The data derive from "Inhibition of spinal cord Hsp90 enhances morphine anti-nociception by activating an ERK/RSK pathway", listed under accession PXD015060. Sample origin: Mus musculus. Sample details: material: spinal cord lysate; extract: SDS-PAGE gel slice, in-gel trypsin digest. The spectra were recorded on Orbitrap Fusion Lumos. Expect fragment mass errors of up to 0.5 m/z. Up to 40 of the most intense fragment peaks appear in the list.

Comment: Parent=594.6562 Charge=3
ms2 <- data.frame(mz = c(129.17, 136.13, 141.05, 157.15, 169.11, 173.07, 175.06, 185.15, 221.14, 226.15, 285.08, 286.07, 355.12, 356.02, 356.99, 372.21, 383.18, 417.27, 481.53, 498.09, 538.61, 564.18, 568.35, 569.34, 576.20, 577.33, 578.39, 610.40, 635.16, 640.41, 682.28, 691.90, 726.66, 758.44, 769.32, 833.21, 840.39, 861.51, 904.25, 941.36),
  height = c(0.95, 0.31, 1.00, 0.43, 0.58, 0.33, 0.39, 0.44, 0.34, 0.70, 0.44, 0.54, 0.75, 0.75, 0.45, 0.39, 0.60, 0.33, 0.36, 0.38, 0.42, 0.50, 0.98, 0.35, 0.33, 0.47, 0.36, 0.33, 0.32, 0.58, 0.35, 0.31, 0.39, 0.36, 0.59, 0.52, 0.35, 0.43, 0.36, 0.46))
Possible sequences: {"APPAKPKS[Phospho]PLM[Oxidation]PAKPR": 0.99}
Mods: phosphorylation on S8 and oxidation on M11; Elemental formula: C77H133N22O22PS; Precursor mass error: +2.5 ppm; Explained intensity: 21%
Peak labels:
141.05  a2
157.15  y1-H2O
169.11  b2
175.06  y1
568.35  y5
569.34  y5 isotope
691.90  b13^2